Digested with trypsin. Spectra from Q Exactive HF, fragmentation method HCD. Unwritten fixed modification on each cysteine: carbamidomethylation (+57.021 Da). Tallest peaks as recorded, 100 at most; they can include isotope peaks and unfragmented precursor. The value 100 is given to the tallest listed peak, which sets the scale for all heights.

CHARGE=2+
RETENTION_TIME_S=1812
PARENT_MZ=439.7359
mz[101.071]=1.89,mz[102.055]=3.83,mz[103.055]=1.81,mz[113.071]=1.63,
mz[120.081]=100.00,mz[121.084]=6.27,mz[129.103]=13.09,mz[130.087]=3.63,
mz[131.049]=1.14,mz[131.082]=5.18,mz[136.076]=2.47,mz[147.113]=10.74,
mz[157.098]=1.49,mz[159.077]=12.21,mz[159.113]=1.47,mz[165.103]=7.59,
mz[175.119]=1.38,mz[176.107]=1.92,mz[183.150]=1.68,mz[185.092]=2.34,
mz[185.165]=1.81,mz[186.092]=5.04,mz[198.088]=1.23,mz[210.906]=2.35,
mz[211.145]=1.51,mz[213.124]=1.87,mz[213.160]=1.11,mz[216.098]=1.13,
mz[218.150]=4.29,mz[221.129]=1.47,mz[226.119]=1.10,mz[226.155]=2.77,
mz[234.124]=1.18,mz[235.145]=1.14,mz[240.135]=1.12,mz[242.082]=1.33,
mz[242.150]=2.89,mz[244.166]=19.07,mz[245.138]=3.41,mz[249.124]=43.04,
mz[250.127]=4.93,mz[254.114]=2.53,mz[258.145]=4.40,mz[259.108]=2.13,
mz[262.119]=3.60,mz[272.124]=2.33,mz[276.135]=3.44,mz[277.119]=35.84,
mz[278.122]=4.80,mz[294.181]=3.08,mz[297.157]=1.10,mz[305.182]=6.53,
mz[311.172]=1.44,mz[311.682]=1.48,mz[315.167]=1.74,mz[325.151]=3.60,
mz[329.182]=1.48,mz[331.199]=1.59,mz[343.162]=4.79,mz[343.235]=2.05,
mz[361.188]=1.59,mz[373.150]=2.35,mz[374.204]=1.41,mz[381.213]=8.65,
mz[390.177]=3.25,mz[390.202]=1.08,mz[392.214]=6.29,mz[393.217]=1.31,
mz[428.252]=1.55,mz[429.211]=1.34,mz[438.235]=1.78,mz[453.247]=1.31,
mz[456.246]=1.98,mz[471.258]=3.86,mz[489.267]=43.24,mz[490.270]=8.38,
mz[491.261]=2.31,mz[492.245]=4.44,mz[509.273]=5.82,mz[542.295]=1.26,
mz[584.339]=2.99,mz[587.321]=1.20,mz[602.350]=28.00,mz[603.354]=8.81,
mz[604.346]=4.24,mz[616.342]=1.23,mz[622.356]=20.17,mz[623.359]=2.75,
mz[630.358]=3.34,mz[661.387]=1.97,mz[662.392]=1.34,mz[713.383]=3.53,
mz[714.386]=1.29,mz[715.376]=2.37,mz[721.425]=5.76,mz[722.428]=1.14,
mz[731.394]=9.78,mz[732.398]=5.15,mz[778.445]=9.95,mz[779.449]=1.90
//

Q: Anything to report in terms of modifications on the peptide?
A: No, none to report.

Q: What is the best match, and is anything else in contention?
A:
1. FELPSSAK | 99%

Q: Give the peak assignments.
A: 102.06: Imm-E, 120.08: Imm-F, 121.08: Imm-F iso1, 129.10: y1-H2O, 130.09: y1-NH3, 131.08: SA-CO internal, 147.11: y1, 157.10: PS-CO internal, 159.08: SA internal, 183.15: LP-CO internal, 185.09: PS internal, 211.15: LP internal, 218.15: y2, 245.14: y5++, 249.12: a2, 250.13: a2 iso1, 254.11: PSS-H2O internal, 259.11: b2-H2O, 272.12: PSS internal, 277.12: b2, 278.12: b2 iso1, 305.18: y3, 343.16: PSSA internal, 374.20: y4-H2O, 390.20: b3, 392.21: y4, 393.22: y4 iso1, 471.26: y5-H2O, 489.27: y5, 490.27: y5 iso1, 584.34: y6-H2O, 602.35: y6, 603.35: y6 iso1, 713.38: y7-H2O, 714.39: y7-H2O iso1, 731.39: y7, 732.40: y7 iso1